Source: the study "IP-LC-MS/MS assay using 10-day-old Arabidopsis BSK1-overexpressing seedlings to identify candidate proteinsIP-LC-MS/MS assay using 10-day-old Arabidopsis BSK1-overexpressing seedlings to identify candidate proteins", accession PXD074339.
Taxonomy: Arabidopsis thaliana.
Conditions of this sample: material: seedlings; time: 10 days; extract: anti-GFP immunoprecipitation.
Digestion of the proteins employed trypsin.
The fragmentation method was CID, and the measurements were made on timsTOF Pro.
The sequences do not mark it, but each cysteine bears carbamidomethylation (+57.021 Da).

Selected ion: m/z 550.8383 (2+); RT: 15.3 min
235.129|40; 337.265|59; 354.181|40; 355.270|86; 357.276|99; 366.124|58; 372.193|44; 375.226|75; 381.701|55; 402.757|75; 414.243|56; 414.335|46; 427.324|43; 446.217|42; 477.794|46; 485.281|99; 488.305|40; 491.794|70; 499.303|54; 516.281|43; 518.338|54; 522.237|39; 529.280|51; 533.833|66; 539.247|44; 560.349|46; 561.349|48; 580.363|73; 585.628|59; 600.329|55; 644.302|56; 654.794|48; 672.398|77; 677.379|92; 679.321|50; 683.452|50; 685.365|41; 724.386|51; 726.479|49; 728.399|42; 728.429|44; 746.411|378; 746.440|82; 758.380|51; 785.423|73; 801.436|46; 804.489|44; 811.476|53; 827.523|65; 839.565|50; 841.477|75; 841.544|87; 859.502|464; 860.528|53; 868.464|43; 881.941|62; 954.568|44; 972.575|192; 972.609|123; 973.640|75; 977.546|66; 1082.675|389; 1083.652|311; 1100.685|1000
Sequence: KLIADGKLDK - near certain
Formula: C49H89N13O15; Theoretical neutral mass: 1099.6601 Da; Mass error: +1.8 ppm; Matched intensity: 25%; Backbone bonds with an ion: 6 of 9; Measured neutral mass: 1099.662 Da; Residues whose order the peaks leave open: A4-D5, G6-K7, L8-D9
Annotated peaks: y3 375.226, y5 560.349, y7 746.411, y8 859.502, y9 972.575, b3 355.270, b9 954.568, b9²⁺ 477.794, y7-H2O 728.399, y8-H2O 841.477, b3-H2O 337.265, ADGK internal 372.193